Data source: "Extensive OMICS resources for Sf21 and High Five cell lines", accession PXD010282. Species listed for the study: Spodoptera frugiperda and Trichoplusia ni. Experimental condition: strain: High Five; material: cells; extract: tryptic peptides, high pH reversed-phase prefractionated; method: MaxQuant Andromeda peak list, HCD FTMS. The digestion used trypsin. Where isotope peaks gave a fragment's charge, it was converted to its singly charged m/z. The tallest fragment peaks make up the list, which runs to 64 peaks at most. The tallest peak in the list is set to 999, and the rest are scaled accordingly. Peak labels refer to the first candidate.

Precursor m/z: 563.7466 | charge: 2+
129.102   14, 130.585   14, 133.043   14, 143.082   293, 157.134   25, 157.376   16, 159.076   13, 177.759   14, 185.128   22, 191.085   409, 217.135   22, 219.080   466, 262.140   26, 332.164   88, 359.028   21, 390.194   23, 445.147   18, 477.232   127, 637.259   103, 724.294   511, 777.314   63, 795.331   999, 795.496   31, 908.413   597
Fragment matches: 262.140 [y2+]; 390.194 [y3+]; 477.232 [y4+]; 637.259 [y5+]; 724.294 [y6+]; 795.331 [y7+]; 908.413 [y8+]; 219.080 [b2+]; 332.164 [b3+]; 129.102 [y1-H2O+]; 777.314 [y7-H2O+]; 191.085 [a2+]; 157.134 [internal IA-CO]; 159.076 [internal AS]; 185.128 [internal IA]; 133.043 [immonium C(cam)]
Shortlist:
1) SMIASC(+57.02)SQDK, very high, 99%
PTMs: carbamidomethylation on C6
Theoretical neutral mass: 1125.4794 Da
Precursor error: -0.7 ppm
Intensity explained: 89%
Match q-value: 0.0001
Species: Trichoplusia ni
Measured neutral mass: 1125.479 Da
Order not fixed by the main ion series: S1-M2, D9-K10